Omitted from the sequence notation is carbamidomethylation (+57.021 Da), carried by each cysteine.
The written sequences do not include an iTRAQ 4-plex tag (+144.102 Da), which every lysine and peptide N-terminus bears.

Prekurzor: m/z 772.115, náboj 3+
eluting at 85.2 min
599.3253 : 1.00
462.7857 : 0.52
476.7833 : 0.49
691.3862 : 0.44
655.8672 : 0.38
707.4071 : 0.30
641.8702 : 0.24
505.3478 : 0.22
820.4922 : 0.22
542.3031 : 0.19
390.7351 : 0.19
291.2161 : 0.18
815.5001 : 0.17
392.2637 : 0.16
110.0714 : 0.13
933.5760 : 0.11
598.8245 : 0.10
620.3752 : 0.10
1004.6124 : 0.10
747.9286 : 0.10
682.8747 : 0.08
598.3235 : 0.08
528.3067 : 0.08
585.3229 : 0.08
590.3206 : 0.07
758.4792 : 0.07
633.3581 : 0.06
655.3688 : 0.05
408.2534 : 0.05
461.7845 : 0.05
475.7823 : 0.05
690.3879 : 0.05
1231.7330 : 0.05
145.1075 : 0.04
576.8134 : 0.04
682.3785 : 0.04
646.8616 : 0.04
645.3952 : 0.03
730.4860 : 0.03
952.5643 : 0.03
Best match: KNGGLGHMNIALLSDLTK
Estimated probability: 0.99
Not ruled out: none close
Calculated monoisotopic mass: 2313.3204 Da
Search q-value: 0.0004
Measured neutral mass: 2313.323 Da
Fragment matches: immonium H = 110.0714, y1 = 291.2161, y2 = 392.2637, b6^2 = 408.2534, b7^2 = 476.7833, y3 = 505.3478, b8^2 = 542.3031, b9-H2O^2 = 590.3206, b9^2 = 599.3253, y4 = 620.3752, b4 = 645.3952, b10-H2O^2 = 646.8616, b10^2 = 655.8672, b11-H2O^2 = 682.3785, b11-NH3^2 = 682.8747, y5-NH3 = 690.3879, b11^2 = 691.3862, y5 = 707.4071, a5 = 730.4860, b12^2 = 747.9286, b5 = 758.4792, b6 = 815.5001, y6 = 820.4922, y7 = 933.5760, b7 = 952.5643, y8 = 1004.6124, y10 = 1231.7330

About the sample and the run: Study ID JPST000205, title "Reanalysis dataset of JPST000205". The sample material stems from Homo sapiens. Proteolysis was carried out with trypsin. MS/MS acquired on LTQ Orbitrap Velos.